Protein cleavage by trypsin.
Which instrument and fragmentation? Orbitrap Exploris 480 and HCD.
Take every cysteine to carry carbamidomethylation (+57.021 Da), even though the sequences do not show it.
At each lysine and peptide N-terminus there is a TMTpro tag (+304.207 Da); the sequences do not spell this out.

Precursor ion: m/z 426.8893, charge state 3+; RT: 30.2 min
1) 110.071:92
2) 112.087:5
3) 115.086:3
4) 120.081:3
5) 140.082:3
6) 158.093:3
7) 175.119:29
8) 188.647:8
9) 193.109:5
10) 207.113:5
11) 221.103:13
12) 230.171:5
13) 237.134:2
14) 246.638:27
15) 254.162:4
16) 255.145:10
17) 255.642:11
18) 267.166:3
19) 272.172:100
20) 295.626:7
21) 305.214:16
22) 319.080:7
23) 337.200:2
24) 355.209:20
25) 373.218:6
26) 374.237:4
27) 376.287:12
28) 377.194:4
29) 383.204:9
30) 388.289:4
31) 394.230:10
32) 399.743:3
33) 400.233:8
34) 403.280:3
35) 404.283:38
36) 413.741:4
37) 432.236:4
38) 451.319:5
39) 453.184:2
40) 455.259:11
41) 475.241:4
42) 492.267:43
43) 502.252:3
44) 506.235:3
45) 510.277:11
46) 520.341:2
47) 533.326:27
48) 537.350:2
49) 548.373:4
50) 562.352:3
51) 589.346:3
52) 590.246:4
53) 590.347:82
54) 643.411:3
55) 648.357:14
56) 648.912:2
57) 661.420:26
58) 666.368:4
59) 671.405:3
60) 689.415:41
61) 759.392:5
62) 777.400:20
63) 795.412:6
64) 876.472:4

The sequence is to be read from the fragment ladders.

The precursor at m/z 426.8893, charge 3+, has a neutral mass of 1277.646 Da.

Series: y; read from: C-terminus; start: water plus a proton (19.018):
y1 175.119: +156.101 = R
y2 272.172: +97.053 = P
y3 453.184: +181.012 = T(+79.97)
y4 590.246: +137.062 = H
Delta (MH+ - last y): 688.41 = a gap that this step does not resolve

b ladder (N-terminus first), start = proton (1.007):
b1 404.283: +403.276 = V with the terminal +304.21
b2 533.326: +129.043 = E
b3 590.347: +57.021 = G
b4 689.415: +99.068 = V

The peptide assignment is VEGVHT[+79.9663]PR, for which the calculated mass is 1277.645 Da.

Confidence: 0.99
Assignments: {"y2": 272.17, "Imm-H": 110.07, "b3": 590.35, "y4-H3PO4": 492.27, "b4": 689.42, "b1": 404.28, "y1": 175.12, "b2": 533.33, "y4-H3PO4++": 246.64, "a4": 661.42, "y7-H3PO4": 777.40, "y3-H3PO4": 355.21, "tag ion": 305.21, "y6-H3PO4": 648.36, "a1": 376.29, "b6-H3PO4++": 455.26, "y2-NH3": 255.15, "parent-H3PO4+++": 394.23, "y4++": 295.63, "internal-HT[+79.9663]": 319.08, "Imm-R-NH3": 112.09, "b5++": 413.74, "y4": 590.25, "y2-H2O": 254.16, "y1-NH3": 158.09, "a3": 562.35, "b4-H2O": 671.41, "internal-VH": 237.13, "y3": 453.18}